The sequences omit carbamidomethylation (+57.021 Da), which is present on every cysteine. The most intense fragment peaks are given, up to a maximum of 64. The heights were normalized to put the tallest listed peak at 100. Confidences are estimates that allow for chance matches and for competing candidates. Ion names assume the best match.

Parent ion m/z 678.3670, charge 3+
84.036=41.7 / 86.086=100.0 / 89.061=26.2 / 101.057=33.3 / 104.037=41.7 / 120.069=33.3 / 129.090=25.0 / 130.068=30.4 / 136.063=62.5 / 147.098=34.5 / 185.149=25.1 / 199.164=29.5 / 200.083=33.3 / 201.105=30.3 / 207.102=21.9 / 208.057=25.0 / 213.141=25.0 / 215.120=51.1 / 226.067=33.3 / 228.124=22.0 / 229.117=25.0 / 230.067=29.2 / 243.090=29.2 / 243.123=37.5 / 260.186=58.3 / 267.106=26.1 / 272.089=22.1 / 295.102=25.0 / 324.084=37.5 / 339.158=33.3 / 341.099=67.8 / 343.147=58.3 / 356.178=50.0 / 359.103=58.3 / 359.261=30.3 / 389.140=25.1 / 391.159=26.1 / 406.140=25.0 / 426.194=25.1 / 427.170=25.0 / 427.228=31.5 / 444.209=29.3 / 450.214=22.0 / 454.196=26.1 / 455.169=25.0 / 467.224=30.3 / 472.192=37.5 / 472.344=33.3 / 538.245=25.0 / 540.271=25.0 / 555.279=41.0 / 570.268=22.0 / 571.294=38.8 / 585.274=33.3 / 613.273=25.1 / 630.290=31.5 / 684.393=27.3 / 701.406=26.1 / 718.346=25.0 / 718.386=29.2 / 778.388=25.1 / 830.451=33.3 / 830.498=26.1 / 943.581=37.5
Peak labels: 359.261 y3 +VLK, 472.344 y4 +I, 701.406 y6 +ND, 830.451 y7 +E, 427.228 b4, 555.279 b5 +Q, 718.346 b6 +Y, 684.393 y6-NH3, 538.245 b5-NH3
Best hit: AQLNQYMQLIENDIVLK
P(correct): 90%
Also possible: none found
Molecular formula: C90H149N23O28S
Calculated mass: 2032.0663 Da
Precursor error: +6.3 ppm
Share of listed intensity explained: 13%
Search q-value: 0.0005
Species: Bacillus subtilis
Measured neutral mass: 2032.079 Da
Residues the ladder does not order: A1-N4, M7-I10, N12-D13, V15-K17

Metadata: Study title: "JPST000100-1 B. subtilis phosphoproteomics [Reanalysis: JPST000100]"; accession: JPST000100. The sample was sourced from Bacillus subtilis. Protease: trypsin. Which instrument? TripleTOF 5600.